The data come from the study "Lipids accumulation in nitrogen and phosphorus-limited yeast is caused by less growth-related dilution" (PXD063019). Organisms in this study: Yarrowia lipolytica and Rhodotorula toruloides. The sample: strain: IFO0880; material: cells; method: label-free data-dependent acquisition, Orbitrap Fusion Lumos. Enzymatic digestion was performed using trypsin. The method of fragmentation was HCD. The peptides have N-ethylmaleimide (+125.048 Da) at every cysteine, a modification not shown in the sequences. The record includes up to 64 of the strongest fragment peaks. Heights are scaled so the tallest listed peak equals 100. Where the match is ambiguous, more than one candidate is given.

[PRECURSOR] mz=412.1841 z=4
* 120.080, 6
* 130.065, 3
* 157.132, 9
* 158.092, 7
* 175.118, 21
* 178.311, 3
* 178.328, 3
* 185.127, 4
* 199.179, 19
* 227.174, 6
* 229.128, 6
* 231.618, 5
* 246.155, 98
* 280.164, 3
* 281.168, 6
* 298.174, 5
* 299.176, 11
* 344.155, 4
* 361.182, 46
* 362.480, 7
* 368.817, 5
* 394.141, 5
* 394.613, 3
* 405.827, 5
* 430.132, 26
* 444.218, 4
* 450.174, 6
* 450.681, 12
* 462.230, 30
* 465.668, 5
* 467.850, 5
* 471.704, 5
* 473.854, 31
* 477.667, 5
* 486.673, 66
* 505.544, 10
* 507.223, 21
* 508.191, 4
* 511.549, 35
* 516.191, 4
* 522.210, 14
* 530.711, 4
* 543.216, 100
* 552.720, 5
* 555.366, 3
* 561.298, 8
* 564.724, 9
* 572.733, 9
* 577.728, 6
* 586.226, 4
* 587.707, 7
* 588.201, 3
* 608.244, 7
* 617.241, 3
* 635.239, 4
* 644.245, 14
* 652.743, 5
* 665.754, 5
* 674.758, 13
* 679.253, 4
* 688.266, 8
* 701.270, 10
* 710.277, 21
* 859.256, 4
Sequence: ILADEFGWDVTDAR plus a calcium ion in place of two protons (+37.947 Da), site not determined, probability 90%
Peaks accounted for: 175.12 = y1 +R | 246.16 = y2 +A | 361.18 = y3 +D | 462.23 = y4 +T | 231.62 = y4++ | 561.30 = y5 +V | 450.68 = y7++ +WD[Cation:Ca] | 552.72 = y9++ +FG | 617.24 = y10++ +E | 674.76 = y11++ +D | 710.28 = y12++ +A | 227.17 = b2 +IL | 158.09 = y1-NH3 | 229.13 = y2-NH3 | 344.16 = y3-NH3 | 444.22 = y4-H2O | 608.24 = y10-H2O++ | 665.75 = y11-H2O++ | 701.27 = y12-H2O++ | 199.18 = a2 | 157.13 = int(LA-CO) | 185.13 = int(LA) | 120.08 = immonium F